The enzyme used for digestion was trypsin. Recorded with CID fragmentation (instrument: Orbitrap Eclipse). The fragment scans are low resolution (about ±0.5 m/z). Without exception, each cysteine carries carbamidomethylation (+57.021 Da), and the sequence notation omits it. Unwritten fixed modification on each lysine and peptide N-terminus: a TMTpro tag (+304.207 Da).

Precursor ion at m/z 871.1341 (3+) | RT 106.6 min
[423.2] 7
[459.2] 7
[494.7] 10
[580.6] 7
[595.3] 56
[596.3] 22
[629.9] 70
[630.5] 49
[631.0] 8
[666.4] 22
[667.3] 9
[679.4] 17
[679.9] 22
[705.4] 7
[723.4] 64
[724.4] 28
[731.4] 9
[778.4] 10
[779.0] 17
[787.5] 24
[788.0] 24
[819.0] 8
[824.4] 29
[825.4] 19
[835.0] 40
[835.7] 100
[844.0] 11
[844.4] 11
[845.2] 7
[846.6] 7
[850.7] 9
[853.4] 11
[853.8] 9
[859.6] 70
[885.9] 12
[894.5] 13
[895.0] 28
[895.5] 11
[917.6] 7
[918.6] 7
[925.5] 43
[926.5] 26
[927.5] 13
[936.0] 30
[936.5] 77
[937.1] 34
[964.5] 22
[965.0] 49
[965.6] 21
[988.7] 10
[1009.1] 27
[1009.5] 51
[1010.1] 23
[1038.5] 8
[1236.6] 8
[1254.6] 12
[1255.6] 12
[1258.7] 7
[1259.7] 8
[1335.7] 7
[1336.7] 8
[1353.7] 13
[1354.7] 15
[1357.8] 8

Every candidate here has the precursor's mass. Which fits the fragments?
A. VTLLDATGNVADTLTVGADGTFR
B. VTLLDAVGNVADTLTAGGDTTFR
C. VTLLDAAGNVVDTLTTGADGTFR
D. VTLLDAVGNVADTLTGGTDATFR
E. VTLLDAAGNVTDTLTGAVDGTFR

Selected: C, VTLLDAAGNVVDTLTTGADGTFR.

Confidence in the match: 99%
Fragment annotation:
423.2,y3
595.3,y5
596.3,y5 iso1
629.9,b10²⁺
666.4,y6
667.3,y6 iso1
679.4,b11²⁺
705.4,y7-H2O
723.4,y7
724.4,y7 iso1
731.4,b4
787.5,b13²⁺
824.4,y8
825.4,y8 iso1
835.0,b14-H2O²⁺
844.0,b14²⁺
846.6,b5
894.5,b15²⁺
917.6,b6
925.5,y9
926.5,y9 iso1
936.0,b16-H2O²⁺
964.5,b17-H2O²⁺
988.7,b7 or y20-H2O²⁺
1009.5,b18²⁺
1038.5,y10
1236.6,y12-H2O
1254.6,y12
1255.6,y12 iso1
1258.7,b10
1335.7,y13-H2O
1336.7,y13-NH3
1353.7,y13
1357.8,b11